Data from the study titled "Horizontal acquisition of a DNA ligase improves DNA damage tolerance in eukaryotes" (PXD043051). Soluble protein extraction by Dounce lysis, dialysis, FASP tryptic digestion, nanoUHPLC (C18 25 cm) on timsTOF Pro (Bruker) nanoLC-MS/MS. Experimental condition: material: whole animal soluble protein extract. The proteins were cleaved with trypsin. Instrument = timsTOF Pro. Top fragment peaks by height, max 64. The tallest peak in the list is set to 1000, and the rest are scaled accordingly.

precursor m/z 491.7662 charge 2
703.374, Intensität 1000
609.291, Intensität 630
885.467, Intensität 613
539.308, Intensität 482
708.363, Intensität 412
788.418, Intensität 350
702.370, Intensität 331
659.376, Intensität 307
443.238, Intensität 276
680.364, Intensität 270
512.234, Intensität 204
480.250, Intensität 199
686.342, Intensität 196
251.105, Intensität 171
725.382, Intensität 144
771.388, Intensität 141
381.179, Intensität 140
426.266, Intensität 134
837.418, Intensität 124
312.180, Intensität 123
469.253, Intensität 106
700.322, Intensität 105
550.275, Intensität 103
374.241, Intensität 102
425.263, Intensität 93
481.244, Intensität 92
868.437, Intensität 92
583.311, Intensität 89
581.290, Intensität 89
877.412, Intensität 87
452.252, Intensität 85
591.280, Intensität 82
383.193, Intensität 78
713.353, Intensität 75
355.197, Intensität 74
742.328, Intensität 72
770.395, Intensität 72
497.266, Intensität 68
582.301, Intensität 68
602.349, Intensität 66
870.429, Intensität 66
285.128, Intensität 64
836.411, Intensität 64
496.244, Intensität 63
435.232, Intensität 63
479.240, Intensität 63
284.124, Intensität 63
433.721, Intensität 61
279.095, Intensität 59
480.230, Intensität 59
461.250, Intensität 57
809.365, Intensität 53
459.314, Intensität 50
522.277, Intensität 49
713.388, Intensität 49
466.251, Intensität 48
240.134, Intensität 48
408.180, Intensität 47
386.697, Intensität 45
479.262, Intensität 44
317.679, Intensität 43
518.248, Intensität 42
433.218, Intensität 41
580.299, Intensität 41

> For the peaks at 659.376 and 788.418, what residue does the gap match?
Spacing 129.042 -> glutamate (E), residue mass 129.043.

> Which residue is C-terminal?
Lysine (K)

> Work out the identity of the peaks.
y_3 374.241
y_5 602.349
y_6 659.376
y_7 788.418
y_8 885.467
y_8++ 443.238
b_4 381.179
b_5 480.250
b_6 609.291
b_7 708.363
b_8 836.411
y_7-H2O 770.395
y_7-NH3 771.388
y_8-NH3 868.437
b_6-H2O 591.280
a_5 452.252
a_7 680.364
internal PEG 284.124
internal PEGV 383.193
internal PEGVE 512.234

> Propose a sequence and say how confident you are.
PPEGVEVQK
ID confidence: almost certain, 99%
Lower-ranked matches: -

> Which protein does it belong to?
Succinate--CoA ligase [ADP-forming] subunit beta, mitochondrial (XAT740_LOCUS45410, A0A815ZBF2, Adineta ricciae), residues 130 to 138 (shared; other genes: 10).